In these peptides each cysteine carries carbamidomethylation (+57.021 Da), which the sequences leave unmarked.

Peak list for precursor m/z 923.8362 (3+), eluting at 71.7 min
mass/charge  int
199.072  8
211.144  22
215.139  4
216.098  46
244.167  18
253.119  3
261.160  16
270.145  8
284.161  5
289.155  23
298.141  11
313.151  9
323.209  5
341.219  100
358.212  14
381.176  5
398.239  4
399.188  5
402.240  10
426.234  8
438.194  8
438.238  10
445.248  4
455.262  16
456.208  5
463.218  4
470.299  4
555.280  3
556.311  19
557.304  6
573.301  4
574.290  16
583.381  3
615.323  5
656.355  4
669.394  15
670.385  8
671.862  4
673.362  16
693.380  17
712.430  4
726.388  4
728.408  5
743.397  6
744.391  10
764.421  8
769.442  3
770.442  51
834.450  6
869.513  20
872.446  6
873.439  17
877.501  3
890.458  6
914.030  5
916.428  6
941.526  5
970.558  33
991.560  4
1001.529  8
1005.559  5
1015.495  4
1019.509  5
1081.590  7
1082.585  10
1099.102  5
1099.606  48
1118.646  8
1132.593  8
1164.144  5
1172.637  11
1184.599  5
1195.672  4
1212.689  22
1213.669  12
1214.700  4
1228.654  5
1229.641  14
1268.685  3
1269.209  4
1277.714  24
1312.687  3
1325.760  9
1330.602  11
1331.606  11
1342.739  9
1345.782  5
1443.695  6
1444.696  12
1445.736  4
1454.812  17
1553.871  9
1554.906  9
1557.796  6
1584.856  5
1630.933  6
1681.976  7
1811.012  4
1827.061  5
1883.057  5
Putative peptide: SQPIFSEVAEKVELLETVTLTNPPK, probability 0.99
Formula: C125H205N29O41
Precursor mass error: +0.7 ppm
Share of listed intensity explained: 60%
Protein's organism: Gibberella zeae
Peak assignments: 199.072 (b2-17) | 211.144 (int PI) | 215.139 (int TL) | 216.098 (b2) | 244.167 (y2) | 261.160 (int IF) | 270.145 (y5-17^2) | 313.151 (b3) | 323.209 (y3-18) | 341.219 (y3) | 358.212 (int PIF) | 398.239 (a4) | 426.234 (b4) | 438.238 (y4-17) | 445.248 (int PIFS) | 455.262 (y4) | 463.218 (int FSEV) | 470.299 (int KVEL) | 556.311 (y5) | 573.301 (b5) | 574.290 (int PIFSE) | 669.394 (y6) | 770.442 (y7) | 869.513 (y8) | 941.526 (y17^2) | 970.558 (y9) | 1081.590 (y10-18) | 1082.585 (y10-17) | 1099.102 (y20^2) | 1099.606 (y10) | 1172.637 (y21^2) | 1195.672 (y11-17) | 1212.689 (y11) | 1268.685 (y23-18^2) | 1277.714 (y23^2) | 1325.760 (y12) | 1454.812 (y13) | 1553.871 (y14) | 1681.976 (y15) | 1811.012 (y16)

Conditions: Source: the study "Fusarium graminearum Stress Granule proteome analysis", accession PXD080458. Biological source: Fusarium graminearum. Sample conditions: extract: stress granule-enriched fraction. Cleaved with trypsin. Instrument | Q Exactive.